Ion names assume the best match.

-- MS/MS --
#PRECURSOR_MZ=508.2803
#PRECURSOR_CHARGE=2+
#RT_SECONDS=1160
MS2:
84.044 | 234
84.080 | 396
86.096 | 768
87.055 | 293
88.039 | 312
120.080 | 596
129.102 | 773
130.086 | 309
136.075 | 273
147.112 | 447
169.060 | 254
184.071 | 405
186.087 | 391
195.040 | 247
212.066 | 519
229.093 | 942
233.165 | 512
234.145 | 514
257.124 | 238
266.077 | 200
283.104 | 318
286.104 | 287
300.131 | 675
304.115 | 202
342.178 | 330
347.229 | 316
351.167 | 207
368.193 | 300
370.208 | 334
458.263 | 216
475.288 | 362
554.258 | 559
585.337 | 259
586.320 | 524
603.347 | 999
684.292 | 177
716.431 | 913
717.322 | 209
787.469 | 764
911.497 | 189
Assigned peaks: 84.044 (imm. Q-NH3), 84.080 (imm. K-NH3), 86.096 (imm. L/I), 87.055 (a1), 129.102 (y1-H2O), 130.086 (y1-NH3), 147.112 (y1), 186.087 (internal NA), 212.066 (b2-NH3), 229.093 (b2), 234.145 (y2), 257.124 (internal QQ), 283.104 (b3-NH3), 300.131 (b3), 347.229 (y3), 370.208 (internal IQQ), 458.263 (y4-NH3), 475.288 (y4), 585.337 (y5-H2O), 586.320 (y5-NH3), 603.347 (y5), 716.431 (y6), 787.469 (y7)
Likeliest peptide: NNAIQQISK
Probability correct: 0.99
PTMs: none
Monoisotopic mass: 1014.5458 Da
Precursor mass error: +0.2 ppm
Matched intensity: 69%
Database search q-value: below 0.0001
Source protein: Vesicle-associated protein 1-2 (KIW84_042203, A0A9D4XCE5)
Residues: 192-200
Taxon: Pisum sativum
Precursor neutral mass: 1014.546 Da

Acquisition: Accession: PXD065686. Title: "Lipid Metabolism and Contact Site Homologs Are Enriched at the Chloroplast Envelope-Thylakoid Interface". Species of origin: Lathyrus oleraceus. Conditions of this sample: material: chloroplast membrane fraction; extract: sucrose gradient membrane fraction, in-gel tryptic digest. Protease for the digest: trypsin. Spectra were acquired on Orbitrap Eclipse.